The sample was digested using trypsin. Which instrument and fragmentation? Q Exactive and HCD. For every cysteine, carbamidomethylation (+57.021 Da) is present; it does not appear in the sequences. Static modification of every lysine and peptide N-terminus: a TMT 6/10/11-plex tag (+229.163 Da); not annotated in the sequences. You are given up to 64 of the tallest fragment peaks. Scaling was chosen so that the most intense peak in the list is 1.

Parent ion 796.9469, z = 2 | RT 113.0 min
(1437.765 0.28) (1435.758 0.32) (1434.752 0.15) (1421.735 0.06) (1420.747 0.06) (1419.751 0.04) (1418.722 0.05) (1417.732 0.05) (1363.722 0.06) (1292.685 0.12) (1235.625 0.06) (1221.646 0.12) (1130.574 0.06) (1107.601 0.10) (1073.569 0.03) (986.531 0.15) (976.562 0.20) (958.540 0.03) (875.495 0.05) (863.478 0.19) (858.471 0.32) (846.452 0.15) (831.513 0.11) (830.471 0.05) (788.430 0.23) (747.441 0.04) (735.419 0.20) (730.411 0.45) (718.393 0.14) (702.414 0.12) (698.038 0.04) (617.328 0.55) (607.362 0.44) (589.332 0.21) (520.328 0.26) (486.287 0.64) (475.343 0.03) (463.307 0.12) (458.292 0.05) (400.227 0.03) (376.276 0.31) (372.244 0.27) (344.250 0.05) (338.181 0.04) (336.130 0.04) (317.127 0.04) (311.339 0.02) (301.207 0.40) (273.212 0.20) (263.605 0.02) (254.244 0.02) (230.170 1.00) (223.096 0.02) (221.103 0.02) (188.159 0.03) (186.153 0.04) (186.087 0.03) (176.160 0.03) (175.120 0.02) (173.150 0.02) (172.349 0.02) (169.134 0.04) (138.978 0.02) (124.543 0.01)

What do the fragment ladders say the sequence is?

Precursor at m/z 796.9469 and 2+, hence neutral mass 1591.879 Da.

y series | from C-terminus | start H2O + H+ (19.018):
y1 376.276: +357.258 = K(+229.16)
y2 463.307: +87.031 = S
y3 520.328: +57.021 = G
y4 607.362: +87.034 = S
y5 735.419: +128.057 = Q
y6 863.478: +128.059 = Q
y7 976.562: +113.084 = L/I
y8 1107.601: +131.039 = M
y9 1221.646: +114.045 = N
y10 1292.685: +71.039 = A
Last y -> MH+ (whole peptide): 300.20 = A with the terminal +229.16

The b series is read from the N-terminus and starts from a proton (1.007):
b1 301.207: +300.200 = A with the terminal +229.16
b2 372.244: +71.037 = A
b3 486.287: +114.043 = N
b4 617.328: +131.041 = M
b5 730.411: +113.083 = L/I
b6 858.471: +128.060 = Q
b7 986.531: +128.060 = Q
b8 1073.569: +87.038 = S
b9 1130.574: +57.005 = G
The gap from the last b ion to the whole peptide (MH+, less water) is 444.30, which corresponds to a gap consistent with K(+229.16) + S

Spectrum assigned to AANMLQQSGSK (calc. 1591.876 Da). The mass differences alone cannot distinguish L from I.

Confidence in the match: almost certain
What each peak is: 186.087 is int AN, 230.170 is intact tag, 273.212 is a1, 301.207 is b1, 317.127 is int ANM, 344.250 is a2, 372.244 is b2, 376.276 is y1, 458.292 is a3, 463.307 is y2, 486.287 is b3, 520.328 is y3, 589.332 is a4, 607.362 is y4, 617.328 is b4, 702.414 is a5, 718.393 is y5-NH3, 730.411 is b5, 735.419 is y5, 788.430 is prec-NH3++, 830.471 is a6, 846.452 is y6-NH3, 858.471 is b6, 863.478 is y6, 958.540 is a7, 976.562 is y7, 986.531 is b7, 1073.569 is b8, 1107.601 is y8, 1130.574 is b9, 1221.646 is y9, 1292.685 is y10